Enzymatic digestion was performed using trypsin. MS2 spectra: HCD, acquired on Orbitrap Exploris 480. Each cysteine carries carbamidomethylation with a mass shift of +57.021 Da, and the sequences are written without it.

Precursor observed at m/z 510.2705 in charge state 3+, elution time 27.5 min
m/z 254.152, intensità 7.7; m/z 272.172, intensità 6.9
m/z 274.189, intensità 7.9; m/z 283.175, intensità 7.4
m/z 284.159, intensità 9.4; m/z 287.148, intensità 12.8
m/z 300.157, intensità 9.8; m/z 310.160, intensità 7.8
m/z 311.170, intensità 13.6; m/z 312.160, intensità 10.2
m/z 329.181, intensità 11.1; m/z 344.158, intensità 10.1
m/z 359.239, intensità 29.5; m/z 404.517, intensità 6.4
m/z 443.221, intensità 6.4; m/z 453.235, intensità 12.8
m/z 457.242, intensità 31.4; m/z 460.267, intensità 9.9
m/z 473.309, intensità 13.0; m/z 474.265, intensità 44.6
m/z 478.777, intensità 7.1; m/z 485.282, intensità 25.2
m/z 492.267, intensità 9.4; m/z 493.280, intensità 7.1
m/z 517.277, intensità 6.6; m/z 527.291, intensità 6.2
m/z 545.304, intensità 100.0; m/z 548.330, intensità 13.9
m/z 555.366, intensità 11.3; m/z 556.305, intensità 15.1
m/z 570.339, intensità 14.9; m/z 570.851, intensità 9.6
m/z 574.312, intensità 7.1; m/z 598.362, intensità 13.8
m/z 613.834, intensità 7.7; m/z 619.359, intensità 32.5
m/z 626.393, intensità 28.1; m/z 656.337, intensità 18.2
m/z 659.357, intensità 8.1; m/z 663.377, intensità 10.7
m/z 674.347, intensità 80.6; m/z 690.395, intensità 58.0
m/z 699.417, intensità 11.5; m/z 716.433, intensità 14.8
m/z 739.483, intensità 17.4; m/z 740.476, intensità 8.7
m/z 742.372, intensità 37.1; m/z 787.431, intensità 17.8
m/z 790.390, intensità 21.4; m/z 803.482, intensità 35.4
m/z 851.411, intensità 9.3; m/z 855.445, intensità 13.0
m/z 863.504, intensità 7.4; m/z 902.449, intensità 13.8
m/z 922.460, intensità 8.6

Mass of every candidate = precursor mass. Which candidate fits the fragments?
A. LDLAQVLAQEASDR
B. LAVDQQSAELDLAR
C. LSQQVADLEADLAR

Answer: C (LSQQVADLEADLAR). Matched b and y ion counts: 0 for A, 5 for B and 11 for C.

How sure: firm, 99%
Peak labels:
300.157: int(ADL)
311.170: b3-H2O+
312.160: b3-NH3+
329.181: b3+
344.158: int(SQQ)
359.239: y3+
443.221: y8-NH3++
457.242: b4+
474.265: y4+
527.291: y5-H2O+
545.304: y5+
556.305: b5+
656.337: y6-H2O+
674.347: y6+
742.372: b7+
787.431: y7+
855.445: b8+
902.449: y8+